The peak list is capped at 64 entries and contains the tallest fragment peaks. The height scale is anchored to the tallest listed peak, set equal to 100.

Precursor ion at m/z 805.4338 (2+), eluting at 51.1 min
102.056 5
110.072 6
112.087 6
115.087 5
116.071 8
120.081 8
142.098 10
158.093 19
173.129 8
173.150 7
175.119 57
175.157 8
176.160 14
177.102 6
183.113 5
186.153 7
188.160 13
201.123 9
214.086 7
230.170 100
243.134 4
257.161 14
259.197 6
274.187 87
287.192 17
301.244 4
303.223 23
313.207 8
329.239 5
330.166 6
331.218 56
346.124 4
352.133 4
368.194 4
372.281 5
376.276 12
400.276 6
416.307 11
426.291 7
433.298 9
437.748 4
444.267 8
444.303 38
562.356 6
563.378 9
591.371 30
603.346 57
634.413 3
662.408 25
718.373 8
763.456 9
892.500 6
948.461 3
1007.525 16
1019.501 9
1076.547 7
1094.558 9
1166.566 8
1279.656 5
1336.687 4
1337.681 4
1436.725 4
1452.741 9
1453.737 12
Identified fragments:
ion	m/z
y1	175.119
y2	274.187
y5	603.346
y6	718.373
y8	948.461
y9	1019.501
y10	1166.566
y11	1279.656
b1	331.218
b2	444.303
b3	591.371
b4	662.408
b5	763.456
b6	892.500
b7	1007.525
b8	1094.558
b10	1336.687
y1-17	158.093
y2-17	257.161
b2-18	426.291
b8-18	1076.547
a1	303.223
a2	416.307
a3	563.378
a4	634.413
int SL-28	173.129
int SL-18	183.113
int SL	201.123
int LE	243.134
int SLE	330.166
int TED	346.124
imm(E)	102.056
imm(R-17)	112.087
imm(F)	120.081
cleaved tag	230.170
b10 13C	1337.681
Likeliest peptide: (+229.16)-TLFATEDSLEVR (0.99)
Modifications: a TMT 6/10/11-plex tag on the N-terminus; Chemical formula: C68[13C]4H117N16[15N]O24; Calculated monoisotopic mass: 1608.8562 Da; Precursor error: -2.0 ppm; From protein: Unconventional myosin-Ic (Myo1c, Q9WTI7); Protein's organism: Mus musculus; Measured neutral mass: 1608.853 Da

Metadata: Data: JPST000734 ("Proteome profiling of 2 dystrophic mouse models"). The sample was obtained from Mus musculus. The sample: strain: C57BL/6 background; material: tibialis anterior muscle; health: mixed: healthy and Duchenne muscular dystrophy models; time: 16 weeks of age; multiplexed genotypes: wild type, mdx, mdx52 (3 mice each); fraction: IEF fraction 24. Protein digestion was performed with trypsin. The measurements used Q Exactive as the mass spectrometer and HCD for fragmentation.